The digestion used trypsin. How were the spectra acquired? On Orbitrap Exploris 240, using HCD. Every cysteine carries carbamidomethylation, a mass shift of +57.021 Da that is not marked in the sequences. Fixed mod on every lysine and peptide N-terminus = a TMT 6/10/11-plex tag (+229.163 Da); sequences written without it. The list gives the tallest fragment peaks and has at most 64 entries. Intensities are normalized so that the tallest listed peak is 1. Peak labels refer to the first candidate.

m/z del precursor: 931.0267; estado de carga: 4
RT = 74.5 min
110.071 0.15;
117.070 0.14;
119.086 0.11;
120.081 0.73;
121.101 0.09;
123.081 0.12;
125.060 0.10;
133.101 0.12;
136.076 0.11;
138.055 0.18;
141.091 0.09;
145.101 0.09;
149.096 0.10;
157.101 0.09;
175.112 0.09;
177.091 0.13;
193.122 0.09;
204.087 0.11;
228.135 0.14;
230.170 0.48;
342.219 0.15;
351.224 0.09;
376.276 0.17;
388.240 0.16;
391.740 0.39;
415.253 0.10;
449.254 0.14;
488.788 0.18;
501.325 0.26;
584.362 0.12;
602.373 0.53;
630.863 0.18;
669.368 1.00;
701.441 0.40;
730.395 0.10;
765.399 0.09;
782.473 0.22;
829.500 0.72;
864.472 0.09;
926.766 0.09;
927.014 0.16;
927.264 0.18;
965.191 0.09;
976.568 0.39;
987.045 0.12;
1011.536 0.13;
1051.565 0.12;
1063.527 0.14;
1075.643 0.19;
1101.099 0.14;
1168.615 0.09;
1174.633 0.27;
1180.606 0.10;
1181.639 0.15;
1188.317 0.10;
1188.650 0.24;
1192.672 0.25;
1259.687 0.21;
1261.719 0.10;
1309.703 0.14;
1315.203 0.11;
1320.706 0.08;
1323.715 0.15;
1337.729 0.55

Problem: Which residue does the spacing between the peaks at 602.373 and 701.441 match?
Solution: Difference 99.068, in line with valine (V) (residue mass 99.068).

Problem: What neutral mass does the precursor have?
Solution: 3720.078 Da, which is the difference m/z − 1.00728 multiplied by 4.

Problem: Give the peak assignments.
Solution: 120.081 [immonium F], 136.076 [immonium Y], 228.135 [internal-VQ], 230.170 [intact tag], 376.276 [y1], 388.240 [b2], 391.740 [y4(2+)], 449.254 [y5(2+)], 501.325 [b3], 584.362 [b4-18], 602.373 [b4], 669.368 [y9(2+)], 701.441 [b5], 765.399 [internal-EKYD], 782.473 [y4], 829.500 [b6], 926.766 [p-17(4+)], 927.014 [p-17(4+) M+1], 927.264 [p-17(4+) M+2], 976.568 [b7], 987.045 [y12(2+)], 1051.565 [y13(2+)], 1075.643 [b8], 1101.099 [y14(2+)], 1174.633 [y15(2+)], 1192.672 [b17(2+)], 1259.687 [y17(2+)], 1315.203 [y18-17(2+)], 1320.706 [y9-17], 1323.715 [y18(2+)], 1337.729 [y9]

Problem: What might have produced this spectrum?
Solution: SALTVQFVQGIFVEKYDPTIEDSYRK, probability 99%

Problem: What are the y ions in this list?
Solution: y1, y4, y5, y9, y12, y13, y14, y15, y17 and y18.

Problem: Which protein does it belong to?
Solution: Ras-related protein Rap-1A (Rap1a, P62835), residues 17 to 42; the same sequence is also encoded elsewhere (other genes: 2).

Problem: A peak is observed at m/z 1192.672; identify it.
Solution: The peak at m/z 1192.672 is assigned to b17(2+), which represents the first 17 residues (SALTVQFVQGIFVEKYD), charge 2+.

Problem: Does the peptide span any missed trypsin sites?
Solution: Yes, 2; the enzyme did not cut after K15 and R25.